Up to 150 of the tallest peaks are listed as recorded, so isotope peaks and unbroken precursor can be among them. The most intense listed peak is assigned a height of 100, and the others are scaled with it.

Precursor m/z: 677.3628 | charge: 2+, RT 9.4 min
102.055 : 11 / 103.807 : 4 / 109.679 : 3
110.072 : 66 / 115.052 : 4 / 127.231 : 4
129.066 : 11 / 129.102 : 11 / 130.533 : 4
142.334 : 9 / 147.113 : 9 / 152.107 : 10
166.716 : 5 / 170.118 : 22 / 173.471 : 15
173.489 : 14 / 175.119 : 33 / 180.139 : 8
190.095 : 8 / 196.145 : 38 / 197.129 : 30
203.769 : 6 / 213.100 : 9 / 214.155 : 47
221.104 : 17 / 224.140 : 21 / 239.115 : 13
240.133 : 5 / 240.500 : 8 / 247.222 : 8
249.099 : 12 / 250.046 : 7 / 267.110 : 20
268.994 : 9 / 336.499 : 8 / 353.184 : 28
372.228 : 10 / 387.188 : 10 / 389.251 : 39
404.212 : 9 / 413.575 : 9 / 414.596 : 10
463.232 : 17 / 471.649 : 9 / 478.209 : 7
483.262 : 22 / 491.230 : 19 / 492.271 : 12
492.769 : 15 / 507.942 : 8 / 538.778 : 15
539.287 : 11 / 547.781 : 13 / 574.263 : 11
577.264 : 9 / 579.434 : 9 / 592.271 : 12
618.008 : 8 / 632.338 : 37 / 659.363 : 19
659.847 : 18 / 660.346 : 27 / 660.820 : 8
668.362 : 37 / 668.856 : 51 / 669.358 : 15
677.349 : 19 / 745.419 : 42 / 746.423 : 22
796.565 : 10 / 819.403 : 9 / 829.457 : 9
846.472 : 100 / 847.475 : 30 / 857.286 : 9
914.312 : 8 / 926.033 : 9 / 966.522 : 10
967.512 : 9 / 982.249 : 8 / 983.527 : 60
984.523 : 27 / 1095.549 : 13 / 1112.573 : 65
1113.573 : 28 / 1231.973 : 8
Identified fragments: 102.055 immonium E, 110.072 immonium H, 175.119 y1, 214.155 a2, 221.104 int(HT-18), 224.140 b2-18, 239.115 int(HT), 249.099 int(EH-18), 267.110 int(EH), 353.184 b3-18, 372.228 y2-17, 389.251 y2, 483.262 y7-18(2+), 491.230 b4-17, 492.271 y7(2+), 547.781 y8-18(2+), 592.271 b5-17, 632.338 y4, 668.362 prec-18(2+), 745.419 y5, 746.423 y5 13C, 819.403 b7-17, 846.472 y6, 847.475 y6 13C, 983.527 y7, 984.523 y7 13C, 1095.549 y8-17, 1112.573 y8, 1113.573 y8 13C
Peptide: QIEHTLNEK(hib)R - 90%
Modifications: hydroxyisobutyrylation on K9
Chemical formula: C57H96N18O20
Theoretical neutral mass: 1352.7048 Da
Neutral mass: 1352.711 Da
Order taken from the database: Q1-I2, N7-E8

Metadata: Sample from Mus musculus. Peptides were generated by digestion with trypsin. The spectra come from Q Exactive Plus, and fragmentation was by HCD.